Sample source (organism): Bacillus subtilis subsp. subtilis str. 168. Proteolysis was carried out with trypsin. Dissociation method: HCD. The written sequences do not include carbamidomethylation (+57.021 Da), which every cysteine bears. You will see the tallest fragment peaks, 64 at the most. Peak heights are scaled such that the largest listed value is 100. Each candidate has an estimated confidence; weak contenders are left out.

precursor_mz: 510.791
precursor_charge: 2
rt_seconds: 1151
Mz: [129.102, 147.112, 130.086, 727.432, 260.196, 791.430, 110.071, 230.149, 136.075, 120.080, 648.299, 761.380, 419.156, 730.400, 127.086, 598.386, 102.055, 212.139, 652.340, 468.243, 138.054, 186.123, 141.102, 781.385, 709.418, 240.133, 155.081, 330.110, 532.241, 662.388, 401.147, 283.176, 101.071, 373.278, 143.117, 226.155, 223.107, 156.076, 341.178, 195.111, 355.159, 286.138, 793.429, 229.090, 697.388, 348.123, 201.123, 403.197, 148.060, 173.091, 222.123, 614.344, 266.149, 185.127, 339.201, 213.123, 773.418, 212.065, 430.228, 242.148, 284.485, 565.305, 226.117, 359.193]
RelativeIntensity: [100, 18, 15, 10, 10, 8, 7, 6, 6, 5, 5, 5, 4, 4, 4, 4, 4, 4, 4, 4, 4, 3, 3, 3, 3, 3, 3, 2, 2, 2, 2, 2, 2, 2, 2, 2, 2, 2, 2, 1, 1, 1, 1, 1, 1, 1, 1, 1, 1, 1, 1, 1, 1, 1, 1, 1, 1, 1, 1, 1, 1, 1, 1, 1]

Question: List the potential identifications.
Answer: TKEM(ox)AAILK [very strong]

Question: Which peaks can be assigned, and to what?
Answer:
m/z 129.102: y1-H2O
m/z 147.112: y1
m/z 130.086: y1-NH3
m/z 727.432: y7-CH4SO
m/z 260.196: y2
m/z 791.430: y7
m/z 230.149: b2
m/z 648.299: b6
m/z 761.380: b7
m/z 419.156: EM(ox)AA internal
m/z 598.386: y6-CH4SO
m/z 102.055: imm E
m/z 212.139: b2-H2O
m/z 330.110: EM(ox)A-H2O internal
m/z 662.388: y6
m/z 373.278: y3
m/z 341.178: b3-H2O
m/z 697.388: b7-CH4SO
m/z 348.123: EM(ox)A internal
m/z 403.197: M(ox)AAI internal
m/z 213.123: b2-NH3
m/z 773.418: y7-H2O
m/z 359.193: b3

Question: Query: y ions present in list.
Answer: y1, y2, y3, y6 and y7.

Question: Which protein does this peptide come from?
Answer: Large ribosomal subunit protein uL4 (rplD, P42921), residues 136 to 144.

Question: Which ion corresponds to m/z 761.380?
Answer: m/z 761.380 is identified as b7, representing the first 7 residues (TKEMAAI), charge 1+.

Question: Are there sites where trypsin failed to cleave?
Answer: The chain stayed uncut after K2, which makes 1.